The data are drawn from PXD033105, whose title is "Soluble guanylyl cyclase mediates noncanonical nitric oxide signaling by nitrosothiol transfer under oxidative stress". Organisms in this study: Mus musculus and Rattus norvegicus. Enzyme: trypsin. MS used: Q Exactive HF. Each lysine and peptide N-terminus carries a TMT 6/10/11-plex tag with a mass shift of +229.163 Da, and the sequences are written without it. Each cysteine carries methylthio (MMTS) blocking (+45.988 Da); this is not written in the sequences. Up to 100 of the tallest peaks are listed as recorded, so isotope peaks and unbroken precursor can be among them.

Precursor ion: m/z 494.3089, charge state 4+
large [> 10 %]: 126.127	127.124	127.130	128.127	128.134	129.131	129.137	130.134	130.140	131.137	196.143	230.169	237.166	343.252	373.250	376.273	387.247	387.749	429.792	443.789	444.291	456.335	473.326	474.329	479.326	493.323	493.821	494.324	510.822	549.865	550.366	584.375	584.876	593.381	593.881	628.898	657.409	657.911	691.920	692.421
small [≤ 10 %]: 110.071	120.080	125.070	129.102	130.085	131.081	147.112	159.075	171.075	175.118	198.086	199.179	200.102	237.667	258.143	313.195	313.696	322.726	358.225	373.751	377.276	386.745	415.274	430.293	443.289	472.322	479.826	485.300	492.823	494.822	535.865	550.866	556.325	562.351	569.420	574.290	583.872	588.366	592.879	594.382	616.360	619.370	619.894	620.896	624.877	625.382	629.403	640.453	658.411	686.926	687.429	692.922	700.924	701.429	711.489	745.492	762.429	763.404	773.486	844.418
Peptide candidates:
- GKEIVLSAGSTPK, probability 99%
Precursor mass error: -3.3 ppm
Share of listed intensity explained: 69%
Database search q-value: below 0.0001
Order taken from the database: G1-K2, V5-L6
Peak labels: 376.273 = y1; 473.326 = y2; 237.166 = y2++; 322.726 = b2++; 773.486 = b3; 387.247 = b3++; 443.789 = b4++; 549.865 = b6++; 593.381 = b7++; 628.898 = b8++; 657.409 = b9++; 700.924 = b10++; 584.375 = b7-H2O++; 619.894 = b8-H2O++; 691.920 = b10-H2O++; 745.492 = a3; 131.081 = int(SA-CO); 159.075 = int(SA); 230.169 = whole tag; 126.127 = tag reporter; 127.124 = tag reporter; 127.130 = tag reporter; 128.127 = tag reporter; 128.134 = tag reporter; 129.131 = tag reporter; 129.137 = tag reporter; 130.134 = tag reporter; 130.140 = tag reporter; 131.137 = tag reporter; 237.667 = y2++ isotope; 377.276 = y1 isotope; 387.749 = b3++ isotope; 444.291 = b4++ isotope; 474.329 = y2 isotope; 550.366 = b6++ isotope; 550.866 = b6++ 2nd isotope; 584.876 = b7-H2O++ isotope; 593.881 = b7++ isotope; 594.382 = b7++ 2nd isotope; 629.403 = b8++ isotope; 657.911 = b9++ isotope; 658.411 = b9++ 2nd isotope; 692.421 = b10-H2O++ isotope; 692.922 = b10-H2O++ 2nd isotope; 701.429 = b10++ isotope